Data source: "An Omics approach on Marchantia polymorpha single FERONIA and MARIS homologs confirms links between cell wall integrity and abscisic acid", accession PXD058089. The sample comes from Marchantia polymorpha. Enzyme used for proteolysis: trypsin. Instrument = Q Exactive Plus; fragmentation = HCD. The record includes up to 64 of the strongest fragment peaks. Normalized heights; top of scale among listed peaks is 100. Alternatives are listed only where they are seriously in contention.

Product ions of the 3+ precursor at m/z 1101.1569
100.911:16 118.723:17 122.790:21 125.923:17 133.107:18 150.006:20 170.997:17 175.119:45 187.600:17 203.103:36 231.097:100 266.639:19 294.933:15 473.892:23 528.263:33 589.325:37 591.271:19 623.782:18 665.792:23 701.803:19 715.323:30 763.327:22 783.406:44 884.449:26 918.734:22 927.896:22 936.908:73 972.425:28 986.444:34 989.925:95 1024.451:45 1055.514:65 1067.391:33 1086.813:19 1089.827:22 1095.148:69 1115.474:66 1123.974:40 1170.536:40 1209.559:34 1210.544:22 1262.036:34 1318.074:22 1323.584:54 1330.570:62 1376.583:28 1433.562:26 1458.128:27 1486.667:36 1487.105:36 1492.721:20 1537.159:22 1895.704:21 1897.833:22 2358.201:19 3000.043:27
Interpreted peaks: 175.119 (y(1) +R), 589.325 (y(5)), 783.406 (y(7) +GH), 884.449 (y(8) +T), 1055.514 (y(10) +GN), 528.263 (y(10)²⁺), 1170.536 (y(11) +D), 1330.570 (y(12) +C[Carbamidomethyl]), 665.792 (y(12)²⁺), 715.323 (y(13)²⁺ +V), 989.925 (y(18)²⁺), 1115.474 (y(20)²⁺ +HN), 1262.036 (y(23)²⁺ +GHV), 1376.583 (y(25)²⁺ +TQ), 1458.128 (y(26)²⁺ +Y), 1486.667 (y(27)²⁺ +G), 1024.451 (y(28)³⁺ +V), 231.097 (b(2) +TE), 1209.559 (b(11)), 1323.584 (b(12) +N), 936.908 (b(17)²⁺), 986.444 (b(18)²⁺ +V), 1123.974 (b(20)²⁺ +C[Carbamidomethyl]D), 927.896 (b(17)-H2O²⁺), 203.103 (a(2)), 1095.148 (prec-H2O³⁺)
Assignment: TEVGYTQGHVHNPSYSDVC[Carbamidomethyl]DGNTGHSEVVR 99%
Theoretical neutral mass: 3300.4490 Da; Precursor mass error: -0.0 ppm; Share of listed intensity explained: 65%; Bonds covered: 16 of 29; Protein: peptide-methionine (S)-S-oxide reductase (AXG93_1913s1250, A0A176WK50); Precursor neutral mass: 3300.449 Da